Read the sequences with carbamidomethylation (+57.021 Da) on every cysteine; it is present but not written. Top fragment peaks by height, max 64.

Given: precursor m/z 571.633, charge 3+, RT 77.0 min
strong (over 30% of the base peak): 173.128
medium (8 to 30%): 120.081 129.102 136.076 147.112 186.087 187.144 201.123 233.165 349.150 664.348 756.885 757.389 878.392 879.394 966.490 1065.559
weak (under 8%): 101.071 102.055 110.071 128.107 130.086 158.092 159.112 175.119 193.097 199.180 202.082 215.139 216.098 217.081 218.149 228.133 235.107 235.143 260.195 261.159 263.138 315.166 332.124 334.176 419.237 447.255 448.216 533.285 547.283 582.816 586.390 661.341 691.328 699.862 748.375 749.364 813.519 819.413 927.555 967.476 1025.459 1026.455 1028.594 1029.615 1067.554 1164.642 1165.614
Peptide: SINAYVVFKDESAAAK [0.99]
Modified residues: none
Elemental formula: C77H121N19O25
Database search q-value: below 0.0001
Source protein: RNA-binding protein 34 (Rbm34, Q8C5L7)
Protein positions: 247-262
Species: Mus musculus
Stretches of unproven order: S1-I2, D10-E11, S12-A14
Fragment matches:
- a(2), 173.13
- imm Y, 136.08
- internal-NAY, 349.15
- imm F, 120.08
- b(2), 201.12
- y(1), 147.11
- y(1)-H2O, 129.10
- y(14)^2 isotope, 757.39
- y(14)^2, 756.89
- y(9), 966.49
- y(10), 1065.56
- internal-NA, 186.09
- y(12)^2, 664.35
- internal-NA-CO, 158.09
- y(8), 819.41
- y(1)-NH3, 130.09
- y(10)^2, 533.29
- y(2), 218.15
- internal-NAYV, 448.22
- y(7), 691.33
- y(11)^2, 582.82
- y(13)^2, 699.86
- internal-YV, 263.14
- internal-YV-CO, 235.14
- internal-AY, 235.11
- b(3), 315.17
- y(5), 447.26
- internal-AYV, 334.18
- internal-IN, 228.13
- b(14)^2, 748.38
- imm E, 102.06
- internal-ES, 217.08

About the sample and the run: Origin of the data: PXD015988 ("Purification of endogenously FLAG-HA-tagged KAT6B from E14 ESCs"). In terms of species, the sample is from Mus musculus. Sample conditions: strain: E14 embryonic stem cells; material: nuclear extract; genotype: endogenous N-terminal FLAG-HA-tagged Kat6b; treatment: FLAG affinity purification, bait KAT6B; extract: anti-FLAG pull-down eluate, in-gel trypsin digest. The protein sample was treated with trypsin for digestion. Acquired on Orbitrap Fusion Lumos with HCD.